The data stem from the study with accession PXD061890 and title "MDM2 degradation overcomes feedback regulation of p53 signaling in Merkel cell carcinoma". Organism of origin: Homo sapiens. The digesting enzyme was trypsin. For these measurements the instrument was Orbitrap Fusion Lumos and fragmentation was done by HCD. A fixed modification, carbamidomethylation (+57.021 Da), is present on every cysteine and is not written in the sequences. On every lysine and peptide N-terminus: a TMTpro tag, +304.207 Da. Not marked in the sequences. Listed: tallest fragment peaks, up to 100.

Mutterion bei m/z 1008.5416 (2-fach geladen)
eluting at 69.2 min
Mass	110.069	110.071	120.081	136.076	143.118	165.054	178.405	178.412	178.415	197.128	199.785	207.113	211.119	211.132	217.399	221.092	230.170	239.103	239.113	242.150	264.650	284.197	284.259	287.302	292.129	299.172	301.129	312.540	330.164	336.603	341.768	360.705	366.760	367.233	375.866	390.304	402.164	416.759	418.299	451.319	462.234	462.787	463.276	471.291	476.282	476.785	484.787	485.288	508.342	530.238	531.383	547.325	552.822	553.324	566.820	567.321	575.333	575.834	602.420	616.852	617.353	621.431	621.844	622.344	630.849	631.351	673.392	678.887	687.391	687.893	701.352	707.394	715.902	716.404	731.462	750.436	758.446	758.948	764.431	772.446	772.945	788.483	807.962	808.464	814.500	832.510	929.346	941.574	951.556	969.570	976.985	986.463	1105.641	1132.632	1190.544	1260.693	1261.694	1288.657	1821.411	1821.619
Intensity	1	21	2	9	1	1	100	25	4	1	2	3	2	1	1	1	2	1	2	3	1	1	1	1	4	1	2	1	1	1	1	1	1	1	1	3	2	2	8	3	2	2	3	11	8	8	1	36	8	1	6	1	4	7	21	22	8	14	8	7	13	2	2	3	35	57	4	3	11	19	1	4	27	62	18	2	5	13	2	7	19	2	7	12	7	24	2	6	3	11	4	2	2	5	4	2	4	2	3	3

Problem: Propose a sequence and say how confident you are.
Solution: LLAETHYQLGLAYGY, confident, 99%

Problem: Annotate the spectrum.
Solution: 239.103 y_2, 402.164 y_3, 418.299 b_1, 531.383 b_2, 602.420 b_3, 731.462 b_4, 832.510 b_5, 969.570 b_6, 1132.632 b_7, 566.820 b_7^2, 1260.693 b_8, 630.849 b_8^2, 687.391 b_9^2, 715.902 b_10^2, 772.446 b_11^2, 807.962 b_12^2, 221.092 y_2-18, 814.500 b_5-18, 951.556 b_6-18, 621.844 b_8-18^2, 707.394 b_10-17^2, 390.304 a_1, 941.574 a_6, 242.150 internal GLA, 284.197 internal LGL, 292.129 internal AYG, 299.172 internal QLG, 462.234 internal YQLG, 530.238 internal THYQ, 110.071 imm(H), 136.076 imm(Y), 567.321 b_7^2 13C, 622.344 b_8-18^2 13C, 687.893 b_9^2 13C, 808.464 b_12^2 13C

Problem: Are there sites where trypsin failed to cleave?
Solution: No missed sites.

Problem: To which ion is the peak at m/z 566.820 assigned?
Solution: m/z 566.820 is b_7^2: the first 7 residues (LLAETHY), charge 2+.

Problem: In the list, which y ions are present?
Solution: y2 and y3.